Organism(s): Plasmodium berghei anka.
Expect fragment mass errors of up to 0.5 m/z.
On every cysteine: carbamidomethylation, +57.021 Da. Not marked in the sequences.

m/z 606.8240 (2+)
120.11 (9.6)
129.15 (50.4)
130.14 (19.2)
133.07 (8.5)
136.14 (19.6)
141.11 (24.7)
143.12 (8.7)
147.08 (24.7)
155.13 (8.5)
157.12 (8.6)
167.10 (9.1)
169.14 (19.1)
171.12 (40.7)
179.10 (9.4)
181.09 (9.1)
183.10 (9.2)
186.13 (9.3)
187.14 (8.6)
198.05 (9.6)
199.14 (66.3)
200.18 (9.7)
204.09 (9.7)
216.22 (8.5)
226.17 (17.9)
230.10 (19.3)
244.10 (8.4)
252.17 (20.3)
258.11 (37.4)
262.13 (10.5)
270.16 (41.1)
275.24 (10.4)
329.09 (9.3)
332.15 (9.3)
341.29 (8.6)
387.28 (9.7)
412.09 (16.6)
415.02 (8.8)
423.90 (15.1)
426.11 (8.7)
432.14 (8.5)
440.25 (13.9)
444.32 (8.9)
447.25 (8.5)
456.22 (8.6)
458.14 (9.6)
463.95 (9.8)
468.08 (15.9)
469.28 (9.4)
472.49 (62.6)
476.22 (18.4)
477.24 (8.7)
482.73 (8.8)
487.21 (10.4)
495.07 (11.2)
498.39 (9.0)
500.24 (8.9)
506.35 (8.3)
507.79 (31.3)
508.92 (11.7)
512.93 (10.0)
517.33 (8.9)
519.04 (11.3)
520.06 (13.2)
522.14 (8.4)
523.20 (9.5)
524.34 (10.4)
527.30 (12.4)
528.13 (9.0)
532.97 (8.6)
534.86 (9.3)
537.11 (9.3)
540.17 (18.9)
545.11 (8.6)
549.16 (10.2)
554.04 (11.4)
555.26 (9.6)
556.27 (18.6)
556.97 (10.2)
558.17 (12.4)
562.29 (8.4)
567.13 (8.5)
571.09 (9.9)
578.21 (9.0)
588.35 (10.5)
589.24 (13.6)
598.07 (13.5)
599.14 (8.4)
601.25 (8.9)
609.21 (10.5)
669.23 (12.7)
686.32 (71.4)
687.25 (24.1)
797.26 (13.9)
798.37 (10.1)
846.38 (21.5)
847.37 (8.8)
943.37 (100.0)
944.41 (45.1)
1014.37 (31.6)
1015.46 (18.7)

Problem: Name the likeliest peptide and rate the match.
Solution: {"TPAPCPLSNKK": "very strong, 99%"}

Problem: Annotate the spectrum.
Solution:
* 129.15 = y1-H2O
* 147.08 = y1
* 171.12 = a2
* 181.09 = b2-H2O
* 199.14 = b2
* 252.17 = b3-H2O
* 258.11 = y2-NH3
* 270.16 = b3
* 275.24 = y2
* 472.49 = y8++
* 476.22 = y4
* 507.79 = y9++
* 527.30 = b5
* 589.24 = y5
* 686.32 = y6
* 687.25 = y6 iso1
* 846.38 = y7
* 847.37 = y7 iso1
* 943.37 = y8
* 944.41 = y8 iso1
* 1014.37 = y9
* 1015.46 = y9 iso1

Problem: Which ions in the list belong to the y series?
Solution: y1, y2, y4, y5, y6, y7, y8 and y9.